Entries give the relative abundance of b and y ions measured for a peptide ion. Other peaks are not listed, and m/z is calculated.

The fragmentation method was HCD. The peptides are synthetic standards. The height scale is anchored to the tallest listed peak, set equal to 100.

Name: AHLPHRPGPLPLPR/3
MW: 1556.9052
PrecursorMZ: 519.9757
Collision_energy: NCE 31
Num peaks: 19
175.119 2 y1
209.103 37 b2
241.658 1 y4++
272.172 1 y2
322.187 21 b3
356.704 1 b6++
423.763 1 y8++
433.741 1 b8++
482.309 2 y4
501.814 2 y9++
538.809 1 b10++
570.343 2 y10++
618.870 100 y11++
643.878 1 b12++
675.412 36 y12++
692.445 1 y6
712.400 1 b6
743.941 1 y13++
846.520 4 y8

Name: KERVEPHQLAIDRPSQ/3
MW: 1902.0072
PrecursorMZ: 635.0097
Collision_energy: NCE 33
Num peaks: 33
147.076 20 y1
234.108 3 y2
258.145 1 b2
321.682 2 b5++
331.161 12 y3
358.190 1 y6++
370.208 7 b6++
414.246 5 b3
438.738 73 b7++
487.262 18 y4
502.767 100 b8++
513.314 3 b4
514.280 1 y9++
559.309 34 b9++
582.810 9 y10++
594.828 20 b10++
602.289 23 y5
631.336 20 y11++
642.357 55 b5
651.370 3 b11++
708.883 3 b12++
715.373 32 y6
739.410 6 b6
786.410 69 y7
786.934 3 b13++
823.442 2 y14++
876.469 28 b7
878.976 2 b15++
887.963 3 y15++
899.495 59 y8
1004.527 2 b8
1027.553 22 y9
1164.612 1 y10

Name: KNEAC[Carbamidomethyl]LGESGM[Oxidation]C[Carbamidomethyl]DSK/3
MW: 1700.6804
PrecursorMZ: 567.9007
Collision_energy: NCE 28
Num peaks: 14
147.113 38 y1
234.145 21 y2
302.131 28 b5++
358.673 25 b6++
387.184 17 b7++
400.649 42 y7++
443.225 22 b4
603.255 100 b5
713.259 72 y6
716.340 58 b6
773.361 44 b7
800.291 100 y7
902.404 46 b8
986.355 43 y9

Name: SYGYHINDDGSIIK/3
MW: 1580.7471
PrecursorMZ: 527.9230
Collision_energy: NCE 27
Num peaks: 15
147.113 5 y1
251.103 8 b2
260.197 3 y2
308.124 1 b3
373.281 1 y3
517.334 5 y5
556.291 22 y10++
632.361 3 y6
637.822 5 y11++
666.333 100 y12++
747.388 2 y7
747.865 15 y13++
861.431 12 y8
974.515 10 y9
1111.574 1 y10

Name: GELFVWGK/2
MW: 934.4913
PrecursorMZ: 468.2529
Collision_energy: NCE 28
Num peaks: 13
147.113 5 y1
187.071 68 b2
204.134 22 y2
300.155 23 b3
318.679 2 y5++
375.221 16 y6++
390.214 57 y3
447.224 4 b4
489.282 57 y4
546.292 4 b5
636.350 100 y5
732.372 1 b6
749.434 88 y6

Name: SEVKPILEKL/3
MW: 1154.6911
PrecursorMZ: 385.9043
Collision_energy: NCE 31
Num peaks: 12
132.102 29 y1
217.082 68 b2
260.197 100 y2
316.150 34 b3
356.734 23 y6++
389.239 43 y3
420.781 12 y7++
502.324 51 y4
615.408 10 y5
654.382 10 b6
712.460 85 y6
840.555 8 y7

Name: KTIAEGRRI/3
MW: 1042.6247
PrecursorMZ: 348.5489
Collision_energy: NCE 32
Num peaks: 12
230.150 1 b2
251.166 24 y4++
288.203 3 y2
315.688 2 y5++
351.206 47 y6++
378.722 1 b7++
407.748 37 y7++
414.271 1 b4
458.272 100 y8++
501.326 2 y4
630.368 2 y5
701.405 9 y6

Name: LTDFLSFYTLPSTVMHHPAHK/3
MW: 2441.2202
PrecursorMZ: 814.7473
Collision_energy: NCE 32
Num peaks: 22
147.113 27 y1
215.139 100 b2
284.172 14 y2
330.166 35 b3
355.209 10 y3
452.262 43 y4
477.234 17 b4
589.320 14 y5
590.318 7 b5
621.314 37 y11++
677.856 10 y12++
726.379 14 y6
728.380 14 y13++
857.420 18 y7
883.446 6 y15++
926.962 12 y16++
927.461 28 b16++
956.488 9 y8
1044.517 20 b18++
1057.536 14 y9
1114.552 9 y19++
1241.621 79 y11

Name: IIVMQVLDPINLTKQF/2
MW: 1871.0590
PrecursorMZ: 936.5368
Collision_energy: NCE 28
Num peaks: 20
166.086 20 y1
227.175 100 b2
294.145 19 y2
326.244 65 b3
422.240 42 y3
457.284 24 b4
523.287 24 y4
585.343 33 b5
684.411 38 b6
750.414 35 y6
773.919 19 y13++
912.522 22 b8
960.551 94 y8
1075.578 47 y9
1122.659 19 b10
1188.662 41 y10
1287.731 26 y11
1415.789 14 y12
1546.830 15 y13
1645.898 10 y14